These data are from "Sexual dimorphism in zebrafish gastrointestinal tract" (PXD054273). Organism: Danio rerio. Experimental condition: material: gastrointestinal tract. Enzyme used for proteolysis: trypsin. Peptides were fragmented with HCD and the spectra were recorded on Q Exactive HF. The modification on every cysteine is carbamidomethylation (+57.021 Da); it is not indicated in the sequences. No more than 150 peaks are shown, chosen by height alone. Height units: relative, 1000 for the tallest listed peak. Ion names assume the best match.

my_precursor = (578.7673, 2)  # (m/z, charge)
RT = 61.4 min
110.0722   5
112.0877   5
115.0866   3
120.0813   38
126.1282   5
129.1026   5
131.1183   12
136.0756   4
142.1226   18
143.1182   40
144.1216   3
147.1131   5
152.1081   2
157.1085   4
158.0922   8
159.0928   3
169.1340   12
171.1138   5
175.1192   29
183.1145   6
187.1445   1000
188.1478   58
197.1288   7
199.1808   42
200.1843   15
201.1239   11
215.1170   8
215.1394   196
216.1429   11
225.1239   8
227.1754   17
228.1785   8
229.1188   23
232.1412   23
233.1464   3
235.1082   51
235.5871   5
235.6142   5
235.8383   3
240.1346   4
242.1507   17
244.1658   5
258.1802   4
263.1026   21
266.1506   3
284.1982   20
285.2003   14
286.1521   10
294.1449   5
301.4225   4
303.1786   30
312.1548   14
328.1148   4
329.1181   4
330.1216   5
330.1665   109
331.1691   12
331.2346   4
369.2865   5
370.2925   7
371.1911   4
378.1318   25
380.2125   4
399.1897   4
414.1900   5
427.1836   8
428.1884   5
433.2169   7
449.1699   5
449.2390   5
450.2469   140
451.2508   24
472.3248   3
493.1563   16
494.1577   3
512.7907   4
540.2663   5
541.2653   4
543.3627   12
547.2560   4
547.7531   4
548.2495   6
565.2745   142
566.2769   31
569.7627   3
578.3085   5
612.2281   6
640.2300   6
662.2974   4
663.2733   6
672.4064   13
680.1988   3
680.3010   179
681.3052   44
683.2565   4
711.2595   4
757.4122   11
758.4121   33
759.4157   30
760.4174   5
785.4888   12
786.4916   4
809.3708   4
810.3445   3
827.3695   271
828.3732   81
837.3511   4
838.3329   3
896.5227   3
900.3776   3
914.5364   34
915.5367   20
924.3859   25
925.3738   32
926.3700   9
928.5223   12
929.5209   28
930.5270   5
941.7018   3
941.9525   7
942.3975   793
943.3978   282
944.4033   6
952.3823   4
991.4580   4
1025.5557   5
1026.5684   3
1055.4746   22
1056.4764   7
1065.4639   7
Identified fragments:
immonium R-NH3	112.0877
immonium F	120.0813
y1-H2O+	157.1085
y1-NH3+	158.0922
y1+	175.1192
a2+	187.1445
a2+ 13C	188.1478
b2-H2O+	197.1288
internal-LD-CO	201.1239
y2-NH3+	215.1170
b2+	215.1394
b2+ 13C	216.1429
internal-LD	229.1188
y2+	232.1412
y2+ 13C	233.1464
internal-DF-CO	235.1082
internal-DF	263.1026
y3-NH3+	286.1521
y3+	303.1786
b3-H2O+	312.1548
b3+	330.1665
b3+ 13C	331.1691
internal-DFD	378.1318
y7++	414.1900
y4-NH3+	433.2169
internal-DDFA	449.1699
y4+	450.2469
y4+ 13C	451.2508
internal-DFDD	493.1563
internal-DFDD 13C	494.1577
y5-NH3+	548.2495
y5+	565.2745
y5+ 13C	566.2769
precursor-H2O++	569.7627
y6-NH3+	663.2733
y6+	680.3010
y6+ 13C	681.3052
y7-NH3+	810.3445
y7+	827.3695
y7+ 13C	828.3732
y8-H2O+	924.3859
y8-NH3+	925.3738
y8-NH3+ 13C	926.3700
y8+	942.3975
y8+ 13C	943.3978
y8+ 13C2	944.4033
y9+	1055.4746
y9+ 13C	1056.4764
Peptide matches: {"TLDFDDFAGR": "secure"}
Modifications: none; Intensity explained: 85%; Backbone bonds with an ion: 9 of 9; Protein: chitinase (chia.1, Q7ZVF1); Position in protein: 360-369; Organism: Danio rerio; Measured neutral mass: 1155.520 Da